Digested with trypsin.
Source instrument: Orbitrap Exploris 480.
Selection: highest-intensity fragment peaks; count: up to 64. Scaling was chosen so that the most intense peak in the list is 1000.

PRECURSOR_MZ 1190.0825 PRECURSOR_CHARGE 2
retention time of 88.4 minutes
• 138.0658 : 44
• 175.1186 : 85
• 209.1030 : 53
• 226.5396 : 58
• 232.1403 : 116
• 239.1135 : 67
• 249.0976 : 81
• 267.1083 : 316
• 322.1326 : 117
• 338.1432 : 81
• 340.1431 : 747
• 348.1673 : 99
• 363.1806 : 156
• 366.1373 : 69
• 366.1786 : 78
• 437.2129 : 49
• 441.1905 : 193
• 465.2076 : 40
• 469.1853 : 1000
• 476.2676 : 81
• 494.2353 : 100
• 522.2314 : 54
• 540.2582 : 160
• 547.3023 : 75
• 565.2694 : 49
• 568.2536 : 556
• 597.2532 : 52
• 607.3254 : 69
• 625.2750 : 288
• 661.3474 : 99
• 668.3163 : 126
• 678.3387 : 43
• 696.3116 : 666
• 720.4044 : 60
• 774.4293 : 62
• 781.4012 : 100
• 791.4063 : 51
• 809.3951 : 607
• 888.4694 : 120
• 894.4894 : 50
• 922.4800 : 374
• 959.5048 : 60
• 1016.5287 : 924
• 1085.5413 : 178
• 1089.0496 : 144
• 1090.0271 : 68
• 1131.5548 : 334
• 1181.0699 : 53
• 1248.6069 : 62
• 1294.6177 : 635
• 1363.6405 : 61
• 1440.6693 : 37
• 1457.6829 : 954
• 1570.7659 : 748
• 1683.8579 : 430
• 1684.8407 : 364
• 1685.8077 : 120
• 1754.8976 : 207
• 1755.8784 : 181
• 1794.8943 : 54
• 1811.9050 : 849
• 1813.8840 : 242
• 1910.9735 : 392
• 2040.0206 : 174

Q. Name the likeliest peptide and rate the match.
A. MAHEVGALLYYDGANLNAIMGR
Posterior probability: 99%

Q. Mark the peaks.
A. 175.1186 (y_1), 209.1030 (internal AH), 232.1403 (y_2), 239.1135 (internal HE-CO), 249.0976 (internal HE-H2O), 267.1083 (internal HE), 322.1326 (b_3-H2O), 338.1432 (internal AHE), 340.1431 (b_3), 348.1673 (internal HEV-H2O), 363.1806 (y_3), 366.1786 (internal HEV), 437.2129 (internal AHEV), 441.1905 (a_4), 469.1853 (b_4), 476.2676 (y_4), 540.2582 (a_5), 547.3023 (y_5), 568.2536 (b_5), 625.2750 (b_6), 661.3474 (y_6), 668.3163 (a_7), 696.3116 (b_7), 774.4293 (y_7), 781.4012 (a_8), 809.3951 (b_8), 888.4694 (y_8), 894.4894 (a_9), 922.4800 (b_9), 959.5048 (y_9), 1016.5287 (y_10), 1085.5413 (b_10), 1089.0496 (y_20(2+)), 1131.5548 (y_11), 1181.0699 (precursor-H2O(2+)), 1248.6069 (b_11), 1294.6177 (y_12), 1363.6405 (b_12), 1457.6829 (y_13), 1570.7659 (y_14), 1683.8579 (y_15), 1754.8976 (y_16), 1794.8943 (y_17-NH3), 1811.9050 (y_17), 1910.9735 (y_18), 2040.0206 (y_19)

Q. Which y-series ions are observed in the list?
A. y1, y2, y3, y4, y5, y6, y7, y8, y9, y10, y11, y12, y13, y14, y15, y16, y17, y18, y19 and y20.

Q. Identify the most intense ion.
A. For m/z 469.1853, the assignment is b_4: the first 4 residues (MAHE), charge 1+.

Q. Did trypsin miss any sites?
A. Zero.

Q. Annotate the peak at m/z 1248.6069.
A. At m/z 1248.6069: b_11, corresponding to the first 11 residues (MAHEVGALLYY), charge 1+.